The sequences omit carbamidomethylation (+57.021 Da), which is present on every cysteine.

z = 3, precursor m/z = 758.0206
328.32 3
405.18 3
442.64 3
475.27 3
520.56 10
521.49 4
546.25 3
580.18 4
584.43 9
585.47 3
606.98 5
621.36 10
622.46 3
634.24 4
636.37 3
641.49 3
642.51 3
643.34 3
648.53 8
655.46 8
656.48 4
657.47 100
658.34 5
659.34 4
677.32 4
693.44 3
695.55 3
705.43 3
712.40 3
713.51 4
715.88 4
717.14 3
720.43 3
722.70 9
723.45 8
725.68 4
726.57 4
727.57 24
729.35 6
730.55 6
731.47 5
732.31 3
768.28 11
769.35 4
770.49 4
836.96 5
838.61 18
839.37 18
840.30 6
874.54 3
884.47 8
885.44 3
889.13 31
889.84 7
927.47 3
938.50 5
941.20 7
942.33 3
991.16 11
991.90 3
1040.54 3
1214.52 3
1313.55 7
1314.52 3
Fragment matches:
y5 584.43
y6 +A 655.46
y10^2+ 520.56
y12^2+ +GD 606.98
y13 +T 1313.55
y13^2+ 657.47
y14^2+ +M 722.70
y16^2+ +CA 838.61
y17^2+ +T 889.13
y19^2+ +GF 991.16
y13-H2O^2+ 648.53
y5 13C 585.47
y6 13C 656.48
y13 13C 1314.52
What it could be:
* QYGFTCAMTGDGVNDAPALKR (confidence 0.99)
Molecular formula: C96H150N28O32S2; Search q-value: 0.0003; Order not fixed by the main ion series: Q1-Y2, G3-F4, C6-A7, G10-D11, G12-D15, P17-R21

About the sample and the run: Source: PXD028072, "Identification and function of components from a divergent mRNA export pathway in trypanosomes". This sample is of Trypanosoma cruzi Dm28c origin. Sample details: strain: Dm28c; genotype: wild type. Enzyme: trypsin. Acquisition was done on LTQ Orbitrap XL ETD. MS2 resolution: low (0.5 m/z tolerance).